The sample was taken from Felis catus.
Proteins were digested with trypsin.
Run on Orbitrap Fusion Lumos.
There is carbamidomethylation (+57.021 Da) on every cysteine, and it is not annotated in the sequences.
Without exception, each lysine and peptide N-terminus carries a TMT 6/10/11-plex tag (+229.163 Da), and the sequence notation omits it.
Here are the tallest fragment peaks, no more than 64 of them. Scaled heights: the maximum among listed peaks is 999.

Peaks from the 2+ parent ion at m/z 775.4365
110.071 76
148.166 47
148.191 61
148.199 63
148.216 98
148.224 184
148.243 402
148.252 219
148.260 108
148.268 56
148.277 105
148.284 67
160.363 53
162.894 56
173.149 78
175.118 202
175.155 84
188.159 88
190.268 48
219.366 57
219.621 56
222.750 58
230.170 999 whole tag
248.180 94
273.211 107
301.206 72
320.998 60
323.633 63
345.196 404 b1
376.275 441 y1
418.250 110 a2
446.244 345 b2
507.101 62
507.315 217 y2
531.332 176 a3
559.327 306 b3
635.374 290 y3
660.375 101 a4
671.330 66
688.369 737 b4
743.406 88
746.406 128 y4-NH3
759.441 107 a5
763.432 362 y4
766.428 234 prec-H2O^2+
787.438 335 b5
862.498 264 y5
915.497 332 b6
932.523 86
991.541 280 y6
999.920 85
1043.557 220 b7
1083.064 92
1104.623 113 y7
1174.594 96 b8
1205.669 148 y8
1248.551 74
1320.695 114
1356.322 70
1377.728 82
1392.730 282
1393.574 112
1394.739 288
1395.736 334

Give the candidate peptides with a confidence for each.
DTIEVQQMK, 0.99

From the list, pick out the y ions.
y1, y2, y3, y4, y5, y6, y7 and y8.